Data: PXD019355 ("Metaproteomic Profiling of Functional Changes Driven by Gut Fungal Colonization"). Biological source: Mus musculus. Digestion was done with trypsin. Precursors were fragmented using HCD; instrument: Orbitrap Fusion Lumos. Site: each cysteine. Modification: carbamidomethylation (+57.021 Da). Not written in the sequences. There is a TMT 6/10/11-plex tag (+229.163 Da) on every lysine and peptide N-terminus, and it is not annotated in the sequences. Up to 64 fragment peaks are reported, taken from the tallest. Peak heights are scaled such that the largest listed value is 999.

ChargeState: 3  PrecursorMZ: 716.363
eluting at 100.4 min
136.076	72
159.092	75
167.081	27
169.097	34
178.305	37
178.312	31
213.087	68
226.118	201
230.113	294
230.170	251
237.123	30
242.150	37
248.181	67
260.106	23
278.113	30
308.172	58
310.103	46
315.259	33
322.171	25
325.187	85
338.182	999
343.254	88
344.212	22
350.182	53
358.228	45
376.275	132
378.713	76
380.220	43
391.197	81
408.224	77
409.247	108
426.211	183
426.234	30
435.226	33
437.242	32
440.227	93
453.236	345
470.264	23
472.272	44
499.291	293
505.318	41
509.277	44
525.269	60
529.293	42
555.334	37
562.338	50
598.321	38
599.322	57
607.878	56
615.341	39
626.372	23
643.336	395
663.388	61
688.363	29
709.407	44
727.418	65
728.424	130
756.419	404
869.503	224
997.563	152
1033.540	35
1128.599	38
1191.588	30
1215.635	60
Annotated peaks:
* 136.08 = immonium Y
* 213.09 = y2-NH3
* 230.11 = y2
* 230.17 = intact tag
* 325.19 = internal PQV
* 358.23 = b1
* 426.23 = internal PQVT
* 472.27 = b2
* 529.29 = b3
* 615.34 = a4
* 643.34 = b4
* 728.42 = a5
* 756.42 = b5
* 869.50 = b6
* 997.56 = b7
* 1128.60 = b8
* 1215.64 = b9
Matches:
- QNGNLLQMSPQVTYNPN (0.99)
Modifications: only the fixed ones
Chemical formula: C89[13C]4H148N25[15N]O30S
Bonds covered: 10 of 16
From protein: Sucrase-isomaltase, intestinal (Mgam, A0A571BF69)
Peptide ends: one end was not made by the enzyme
Residues the ladder does not order: P10-N15, P16-N17